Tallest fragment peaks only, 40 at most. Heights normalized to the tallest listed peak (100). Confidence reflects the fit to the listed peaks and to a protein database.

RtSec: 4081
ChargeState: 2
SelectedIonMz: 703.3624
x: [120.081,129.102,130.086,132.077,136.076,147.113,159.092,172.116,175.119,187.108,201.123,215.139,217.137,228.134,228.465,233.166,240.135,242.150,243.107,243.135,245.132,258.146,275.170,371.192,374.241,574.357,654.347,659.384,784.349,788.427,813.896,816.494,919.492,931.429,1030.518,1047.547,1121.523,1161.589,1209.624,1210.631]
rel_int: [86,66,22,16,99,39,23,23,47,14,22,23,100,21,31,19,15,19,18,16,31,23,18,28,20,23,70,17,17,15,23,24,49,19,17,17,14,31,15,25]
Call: MLNQCLESLVQK
Match probability: 0.99
PTMs: none; Theoretical neutral mass: 1404.7105 Da; Intensity explained: 38%; Bonds covered: 7 of 11; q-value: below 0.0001; Order taken from the database: M1-L2, C5-E7, S8-L9
Explained peaks:
129.102  y1-H2O
130.086  y1-NH3
147.113  y1
217.137  a2
245.132  b2
258.146  y2-NH3
275.170  y2
374.241  y3
574.357  y5
919.492  y8
1030.518  y9-NH3
1047.547  y9
1161.589  y10

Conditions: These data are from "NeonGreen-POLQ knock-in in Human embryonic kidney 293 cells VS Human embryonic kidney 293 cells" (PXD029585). The analysed material came from Homo sapiens. Nuclear extracts (5 mg) immunoprecipitated with mNeonGreen-Trap magnetic agarose beads, on-bead trypsin/LysC digestion, C18 StageTip desalting; label-free nanoLC-MS/MS on Orbitrap Exploris 480. The sample: strain: HEK-293T; material: nuclear extract; extract: mNeonGreen-Trap immunoprecipitation. Enzyme: trypsin. Fragmentation by HCD; spectra measured on Orbitrap Exploris 480.